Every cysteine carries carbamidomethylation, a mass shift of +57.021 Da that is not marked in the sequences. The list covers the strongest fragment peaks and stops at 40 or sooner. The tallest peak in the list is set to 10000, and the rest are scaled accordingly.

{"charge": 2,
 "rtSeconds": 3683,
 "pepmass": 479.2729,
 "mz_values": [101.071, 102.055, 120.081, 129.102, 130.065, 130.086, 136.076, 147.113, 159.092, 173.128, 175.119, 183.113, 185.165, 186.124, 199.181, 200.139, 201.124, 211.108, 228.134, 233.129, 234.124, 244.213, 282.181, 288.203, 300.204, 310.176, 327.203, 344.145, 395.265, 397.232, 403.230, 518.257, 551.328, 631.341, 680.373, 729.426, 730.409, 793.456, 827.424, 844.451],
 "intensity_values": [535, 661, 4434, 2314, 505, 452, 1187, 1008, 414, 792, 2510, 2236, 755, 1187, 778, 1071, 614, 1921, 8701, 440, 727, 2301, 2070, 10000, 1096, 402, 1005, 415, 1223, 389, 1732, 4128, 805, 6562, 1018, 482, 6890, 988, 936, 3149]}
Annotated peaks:
175.119,y1+ +R
288.203,y2+ +I
403.230,y3+ +D
518.257,y4+ +D
631.341,y5+ +L
730.409,y6+ +V
844.451,y7+ +N
228.134,b2+ +LN
327.203,b3+ +V
827.424,y7-NH3+
211.108,b2-NH3+
310.176,b3-NH3+
200.139,a2+
344.145,int LDD
Top candidate: LNVLDDIR (99%)
Bond coverage: 7 of 7; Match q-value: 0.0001; Protein: Serine/threonine-protein phosphatase (EHI_069970, C4MA62); Protein's organism: Entamoeba histolytica; Stretches of unproven order: none

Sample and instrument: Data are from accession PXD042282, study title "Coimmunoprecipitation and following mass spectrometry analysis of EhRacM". Material from Entamoeba histolytica HM-1:IMSS was analysed. The protein sample was treated with trypsin for digestion. The measurements were made on Orbitrap Fusion Lumos.